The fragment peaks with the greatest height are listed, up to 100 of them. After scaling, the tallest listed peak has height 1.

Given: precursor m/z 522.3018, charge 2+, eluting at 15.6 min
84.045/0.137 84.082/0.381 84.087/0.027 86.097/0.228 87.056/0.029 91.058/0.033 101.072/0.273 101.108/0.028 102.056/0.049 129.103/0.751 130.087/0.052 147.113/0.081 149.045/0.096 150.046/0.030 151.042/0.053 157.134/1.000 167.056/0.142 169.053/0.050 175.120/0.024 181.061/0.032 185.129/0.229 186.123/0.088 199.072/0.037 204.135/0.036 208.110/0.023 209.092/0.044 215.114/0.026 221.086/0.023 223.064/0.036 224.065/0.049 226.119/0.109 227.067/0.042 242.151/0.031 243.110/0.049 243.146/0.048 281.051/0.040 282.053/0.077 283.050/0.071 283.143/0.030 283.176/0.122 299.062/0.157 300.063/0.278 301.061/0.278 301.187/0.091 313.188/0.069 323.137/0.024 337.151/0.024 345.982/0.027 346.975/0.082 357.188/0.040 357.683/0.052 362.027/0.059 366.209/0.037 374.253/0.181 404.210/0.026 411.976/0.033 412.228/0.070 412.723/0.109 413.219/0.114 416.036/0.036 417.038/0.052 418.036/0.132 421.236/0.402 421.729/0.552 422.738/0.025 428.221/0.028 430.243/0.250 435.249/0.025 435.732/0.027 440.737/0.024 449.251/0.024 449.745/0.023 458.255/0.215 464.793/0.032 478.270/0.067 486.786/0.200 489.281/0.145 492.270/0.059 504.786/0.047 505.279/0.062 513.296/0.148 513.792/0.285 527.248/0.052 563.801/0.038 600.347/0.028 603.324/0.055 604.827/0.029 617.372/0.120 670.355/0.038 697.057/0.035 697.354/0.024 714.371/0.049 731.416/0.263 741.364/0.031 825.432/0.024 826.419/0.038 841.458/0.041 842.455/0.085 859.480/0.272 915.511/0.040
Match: AIQNKDRAK [near certain]
PTMs: none
Formula: C43H78N16O14
Calculated mass: 1042.5883 Da
Share of listed intensity explained: 62%
Organism: Mus musculus
Residues the ladder does not order: R7-A8
Fragment annotation:
* 147.113 = y1
* 374.253 = y3
* 489.281 = y4
* 617.372 = y5
* 731.416 = y6
* 366.209 = y6 2+
* 859.480 = y7
* 430.243 = y7 2+
* 486.786 = y8 2+
* 185.129 = b2
* 313.188 = b3
* 670.355 = b6
* 449.251 = b8 2+
* 129.103 = y1-H2O
* 130.087 = y1-NH3
* 600.347 = y5-NH3
* 842.455 = y7-NH3
* 421.236 = y7-H2O 2+
* 421.729 = y7-NH3 2+
* 478.270 = y8-NH3 2+
* 440.737 = b8-NH3 2+
* 157.134 = a2
* 513.296 = p-H2O 2+
* 513.792 = p-NH3 2+
* 215.114 = internal-QN-CO
* 242.151 = internal-IQ
* 243.110 = internal-QN
* 243.146 = internal-NK
* 84.045 = Q-NH3 immonium
* 84.082 = K-NH3 immonium
* 86.097 = L/I immonium
* 87.056 = N immonium
* 101.072 = Q immonium
* 101.108 = K immonium

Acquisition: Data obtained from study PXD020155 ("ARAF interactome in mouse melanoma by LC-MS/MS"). Organism: Mus musculus. Sample details: strain: NRAS-mutated mouse melanoma cells; material: cultured melanoma cells; medium: HAM F-12 with 10% fetal bovine serum; extract: anti-ARAF immunoprecipitation, on-bead tryptic digest. The sample was digested using trypsin. Spectra from Q Exactive HF-X, fragmentation method HCD.